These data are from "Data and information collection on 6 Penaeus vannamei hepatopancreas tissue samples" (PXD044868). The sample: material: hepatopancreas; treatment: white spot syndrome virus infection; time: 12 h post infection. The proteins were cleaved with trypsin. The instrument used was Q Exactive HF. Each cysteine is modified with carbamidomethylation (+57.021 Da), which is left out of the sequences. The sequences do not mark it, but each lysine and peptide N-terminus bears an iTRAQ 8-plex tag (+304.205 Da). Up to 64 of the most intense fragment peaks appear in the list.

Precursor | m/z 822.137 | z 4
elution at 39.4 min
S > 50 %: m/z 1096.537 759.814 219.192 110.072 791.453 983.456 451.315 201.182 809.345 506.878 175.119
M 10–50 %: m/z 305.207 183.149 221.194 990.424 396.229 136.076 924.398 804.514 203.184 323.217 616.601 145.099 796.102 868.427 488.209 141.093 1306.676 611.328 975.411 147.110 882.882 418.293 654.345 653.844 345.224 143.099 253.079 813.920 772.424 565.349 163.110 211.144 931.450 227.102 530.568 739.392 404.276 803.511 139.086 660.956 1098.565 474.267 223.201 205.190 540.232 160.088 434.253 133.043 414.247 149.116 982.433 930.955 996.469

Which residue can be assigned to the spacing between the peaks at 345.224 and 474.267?
Observed difference: 129.043. Matching residue: glutamate (E). Residue mass: 129.043.

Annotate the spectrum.
175.12 is y1 +R | 345.22 is y3 +GI | 474.27 is y4 +E | 611.33 is y5 +H | 739.39 is y6 +Q | 868.43 is y7 +E | 983.46 is y8 +D | 1096.54 is y9 +L | 1306.68 is y11 +PI | 653.84 is y11++ | 434.25 is b1 +E | 975.41 is b5 | 488.21 is b5++ | 759.81 is b10++ | 506.88 is b10+++ | 809.35 is b11++ +V | 882.88 is b12++ +F | 990.42 is b14++ +TN | 924.40 is b13-H2O++ | 183.15 is internal-PI-CO | 211.14 is internal-PI | 110.07 is Imm-H | 133.04 is Imm-C(cam) | 136.08 is Imm-Y | 654.35 is y11++ iso1

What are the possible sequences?
ECEHDYHGADVFTNPILDEQHEGIR (very strong, 99%)

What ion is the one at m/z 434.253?
The peak at m/z 434.253 comes from b1, that is, the first residue (E), charge 1+.

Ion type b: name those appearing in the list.
b1, b5, b10, b11, b12 and b14.